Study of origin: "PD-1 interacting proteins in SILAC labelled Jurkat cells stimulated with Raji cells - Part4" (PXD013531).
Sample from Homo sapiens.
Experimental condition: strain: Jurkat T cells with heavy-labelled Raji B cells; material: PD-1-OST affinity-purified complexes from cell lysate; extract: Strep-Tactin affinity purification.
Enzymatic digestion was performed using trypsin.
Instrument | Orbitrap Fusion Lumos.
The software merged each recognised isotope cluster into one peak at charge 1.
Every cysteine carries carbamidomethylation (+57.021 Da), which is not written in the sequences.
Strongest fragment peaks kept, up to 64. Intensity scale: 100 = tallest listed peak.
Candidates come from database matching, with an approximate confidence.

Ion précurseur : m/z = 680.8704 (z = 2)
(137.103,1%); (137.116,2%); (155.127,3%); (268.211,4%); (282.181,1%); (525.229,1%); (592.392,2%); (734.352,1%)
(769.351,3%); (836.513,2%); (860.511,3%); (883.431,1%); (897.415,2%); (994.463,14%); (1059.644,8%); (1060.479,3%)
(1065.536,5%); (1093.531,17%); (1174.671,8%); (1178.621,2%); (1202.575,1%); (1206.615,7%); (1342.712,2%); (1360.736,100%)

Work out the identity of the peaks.
155.127 is y1 +K[Label:13C(6)15N(2)], 268.211 is y2 +I, 592.392 is y5 +PQV, 836.513 is y7 +PF, 1059.644 is y9 +GR[Label:13C(6)15N(4)], 1174.671 is y10 +D, 525.229 is b5, 769.351 is b7 +PF, 994.463 is b9 +PQ, 1093.531 is b10 +V, 1206.615 is b11 +I, 137.116 is y1-H2O, 1065.536 is a10, 1178.621 is a11, 1360.736 is precursor

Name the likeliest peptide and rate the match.
ADDGR[Label:13C(6)15N(4)]PFPQVIK[Label:13C(6)15N(2)] [firm, 99%]

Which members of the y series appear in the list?
y1, y2, y5, y7, y9 and y10.

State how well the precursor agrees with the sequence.
Calculated m/z 680.8706 implies an error of -0.2 ppm.

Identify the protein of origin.
Fructose-bisphosphate aldolase A (ALDOA, P04075), residues 88 to 99.